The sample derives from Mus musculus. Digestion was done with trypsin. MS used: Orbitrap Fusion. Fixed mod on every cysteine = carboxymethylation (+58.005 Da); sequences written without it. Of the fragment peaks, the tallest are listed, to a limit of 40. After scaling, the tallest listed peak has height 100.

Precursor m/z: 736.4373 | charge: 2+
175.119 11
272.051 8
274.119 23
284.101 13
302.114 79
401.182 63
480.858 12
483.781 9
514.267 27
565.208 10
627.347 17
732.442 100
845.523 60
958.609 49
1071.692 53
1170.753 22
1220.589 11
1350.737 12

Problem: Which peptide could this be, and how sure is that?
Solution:
  DWVLLLPLALYR [very strong, 99%]

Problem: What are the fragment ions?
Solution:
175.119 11 y(1)
272.051 8 n/a
274.119 23 a(2)
284.101 13 b(2)-H2O
302.114 79 b(2)
401.182 63 b(3)
480.858 12 n/a
483.781 9 n/a
514.267 27 b(4)
565.208 10 n/a
627.347 17 b(5)
732.442 100 y(6)
845.523 60 y(7)
958.609 49 y(8)
1071.692 53 y(9)
1170.753 22 y(10)
1220.589 11 n/a
1350.737 12 n/a

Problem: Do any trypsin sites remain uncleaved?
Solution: Zero missed sites.

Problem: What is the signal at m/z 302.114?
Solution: m/z 302.114 corresponds to b(2), i.e. the first 2 residues (DW), charge 1+.

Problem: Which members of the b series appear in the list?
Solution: b2, b3, b4 and b5.